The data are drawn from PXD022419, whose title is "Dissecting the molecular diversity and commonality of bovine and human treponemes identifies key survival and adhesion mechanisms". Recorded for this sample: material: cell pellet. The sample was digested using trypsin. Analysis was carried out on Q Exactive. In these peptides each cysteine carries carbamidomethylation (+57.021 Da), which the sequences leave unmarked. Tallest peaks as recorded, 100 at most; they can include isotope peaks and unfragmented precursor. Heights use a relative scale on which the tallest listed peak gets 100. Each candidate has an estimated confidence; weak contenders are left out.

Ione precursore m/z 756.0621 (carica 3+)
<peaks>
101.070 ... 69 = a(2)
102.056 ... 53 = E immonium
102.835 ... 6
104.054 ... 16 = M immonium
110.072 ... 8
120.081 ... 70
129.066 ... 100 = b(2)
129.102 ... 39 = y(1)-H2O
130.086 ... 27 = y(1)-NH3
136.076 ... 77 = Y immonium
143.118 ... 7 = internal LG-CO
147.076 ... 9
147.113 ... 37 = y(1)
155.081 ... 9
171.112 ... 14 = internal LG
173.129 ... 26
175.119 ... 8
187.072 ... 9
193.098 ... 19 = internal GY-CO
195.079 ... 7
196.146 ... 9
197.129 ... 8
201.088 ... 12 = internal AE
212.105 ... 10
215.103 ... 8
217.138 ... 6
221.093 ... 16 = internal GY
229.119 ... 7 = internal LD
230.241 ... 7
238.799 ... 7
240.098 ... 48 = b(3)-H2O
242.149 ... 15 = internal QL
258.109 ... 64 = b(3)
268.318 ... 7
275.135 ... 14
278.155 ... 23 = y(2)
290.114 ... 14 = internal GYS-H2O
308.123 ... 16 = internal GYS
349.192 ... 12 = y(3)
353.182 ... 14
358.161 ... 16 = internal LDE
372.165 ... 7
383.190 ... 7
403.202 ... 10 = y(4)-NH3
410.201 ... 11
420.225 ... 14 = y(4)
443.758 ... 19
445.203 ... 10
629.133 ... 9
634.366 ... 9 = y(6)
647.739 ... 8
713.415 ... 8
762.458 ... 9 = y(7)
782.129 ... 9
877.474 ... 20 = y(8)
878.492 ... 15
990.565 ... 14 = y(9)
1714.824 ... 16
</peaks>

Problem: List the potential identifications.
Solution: GAEQLGYSLDELLDKTLAAMK
Conf.: 0.99

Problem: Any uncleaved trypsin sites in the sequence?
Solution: 1, on the C-terminal side of K15.

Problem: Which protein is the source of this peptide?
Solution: HDIG domain protein (FUT82_07350, A0A0B7GP96, Treponema phagedenis), residues 162 to 182.

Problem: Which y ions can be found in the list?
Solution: y1, y2, y3, y4, y6, y7, y8 and y9.

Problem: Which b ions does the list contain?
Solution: b2 and b3.